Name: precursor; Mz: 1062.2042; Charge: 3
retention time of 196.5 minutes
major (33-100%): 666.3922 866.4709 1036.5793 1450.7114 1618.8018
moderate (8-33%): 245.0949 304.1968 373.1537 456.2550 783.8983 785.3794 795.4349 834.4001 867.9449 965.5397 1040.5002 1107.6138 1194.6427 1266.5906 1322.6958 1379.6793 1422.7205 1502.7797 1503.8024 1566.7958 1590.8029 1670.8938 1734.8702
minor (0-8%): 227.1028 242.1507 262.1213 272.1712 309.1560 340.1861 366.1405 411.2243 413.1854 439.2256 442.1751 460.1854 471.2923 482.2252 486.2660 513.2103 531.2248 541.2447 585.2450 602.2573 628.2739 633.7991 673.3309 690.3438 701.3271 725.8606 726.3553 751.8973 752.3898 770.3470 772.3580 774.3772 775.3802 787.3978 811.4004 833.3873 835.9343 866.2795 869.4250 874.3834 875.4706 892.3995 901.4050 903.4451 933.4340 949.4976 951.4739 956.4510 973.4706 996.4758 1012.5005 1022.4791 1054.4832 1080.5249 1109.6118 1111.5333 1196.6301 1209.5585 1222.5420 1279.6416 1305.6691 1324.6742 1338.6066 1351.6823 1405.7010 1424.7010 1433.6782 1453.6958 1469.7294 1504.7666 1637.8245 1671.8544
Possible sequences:
- LGAEEERPGTPELAPAPM(ox)QSAAVAEPLPSPR (prob. 0.99)
PTMs: oxidation on M18; Formula: C137H222N38O47S; Calculated mass: 3183.5870 Da; Mass error: +1.2 ppm; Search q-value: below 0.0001; Measured neutral mass: 3183.591 Da; Residues the ladder does not order: L1-A3, E4-R7, P8-T10, P11-E12, P26-L27, P28-S29, P30-R31
Assigned peaks:
227.10: internal-PE
242.15: b3+
245.09: internal-PM(ox)
272.17: y2+
340.19: internal-PEL
373.15: internal-PM(ox)Q
411.22: internal-PELA
413.19: internal-PAPM(ox)
439.23: y4-NH3+
456.26: y4+
460.19: internal-PM(ox)QS
482.23: b5-H2O+
531.22: internal-PM(ox)QSA
541.24: internal-PAPM(ox)Q
602.26: internal-PM(ox)QSAA
628.27: internal-PAPM(ox)QS
633.80: b12++
666.39: y6+
690.34: b13++
725.86: b14++
751.90: y15-CH4SO++
774.38: b15++
775.38: y15-NH3++
783.90: y15++
785.38: b7+
795.43: y7+
866.47: y8+
867.94: y17++
965.54: y9+
1012.50: a10+
1022.48: b10-H2O+
1036.58: y10+
1040.50: b10+
1107.61: y11+
1194.64: y12+
1266.59: b12+
1305.67: y13-NH3+
1322.70: y13+
1351.68: a13+
1379.68: b13+
1422.72: a14+
1433.68: b14-NH3+
1450.71: b14+
1469.73: y14+
1566.80: y15+
1590.80: a16+
1618.80: b16+
1637.82: y16+
1734.87: y17+

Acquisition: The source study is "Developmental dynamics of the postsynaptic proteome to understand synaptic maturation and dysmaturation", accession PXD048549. Organisms in this study: Callithrix jacchus and Mus musculus. The study tracks how the protein composition of the postsynaptic density changes during brain development in mice (2 to 12 weeks) and common marmosets (0 to 24 months) using label-free proteomics of purified postsynaptic density fractions. This dataset holds a single marmoset brain run, so it supports no within-dataset comparison. The sample: health: normal; time: adult; extract: postsynaptic density fraction. Cleavage enzyme: trypsin. Which instrument and fragmentation? Q Exactive HF-X and HCD.